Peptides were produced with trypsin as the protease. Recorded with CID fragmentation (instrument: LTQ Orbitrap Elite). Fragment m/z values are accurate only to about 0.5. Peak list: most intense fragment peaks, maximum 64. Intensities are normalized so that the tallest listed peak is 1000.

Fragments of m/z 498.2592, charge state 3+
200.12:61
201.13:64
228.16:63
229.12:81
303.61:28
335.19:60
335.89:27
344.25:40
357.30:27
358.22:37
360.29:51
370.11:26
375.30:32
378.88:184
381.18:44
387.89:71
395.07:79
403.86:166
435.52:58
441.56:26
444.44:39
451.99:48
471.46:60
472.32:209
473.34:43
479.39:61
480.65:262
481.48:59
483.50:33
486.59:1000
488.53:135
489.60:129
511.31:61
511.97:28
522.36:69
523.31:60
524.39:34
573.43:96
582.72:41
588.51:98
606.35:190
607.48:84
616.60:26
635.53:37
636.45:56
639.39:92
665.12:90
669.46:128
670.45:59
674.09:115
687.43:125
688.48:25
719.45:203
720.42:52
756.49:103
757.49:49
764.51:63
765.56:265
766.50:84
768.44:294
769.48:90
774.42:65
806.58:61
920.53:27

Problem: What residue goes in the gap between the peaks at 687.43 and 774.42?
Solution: The two peaks differ by 86.99; this matches serine (S), residue mass 87.03.

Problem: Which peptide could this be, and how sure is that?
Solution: KTNFDLSNTPIDK (almost certain)

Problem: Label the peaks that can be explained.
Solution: 357.30: y(3)-H2O | 358.22: y(3)-NH3 | 360.29: b(6)^2 | 375.30: y(3) | 378.88: y(7)-H2O^2 | 387.89: y(7)^2 | 403.86: b(7)^2 | 444.44: y(8)^2 | 472.32: y(4) | 511.31: b(9)^2 | 573.43: y(5) | 606.35: b(5) | 607.48: b(5) M+1 | 665.12: b(12)-H2O^2 | 669.46: y(6)-H2O | 670.45: y(6)-H2O M+1 | 674.09: b(12)^2 or y(12)-H2O^2 | 687.43: y(6) | 688.48: y(6) M+1 | 719.45: b(6) | 720.42: b(6) M+1 | 756.49: y(7)-H2O | 757.49: y(7)-H2O M+1 | 774.42: y(7) | 806.58: b(7) | 920.53: b(8)

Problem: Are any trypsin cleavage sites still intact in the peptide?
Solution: Cleavage did not occur after K1; the total is 1.

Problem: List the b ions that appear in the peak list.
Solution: b5, b6, b7, b8 and b9.

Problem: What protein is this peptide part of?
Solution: DUF5724 domain-containing protein (NCTC13307_00362, A0A381I5U8), residues 73 to 85.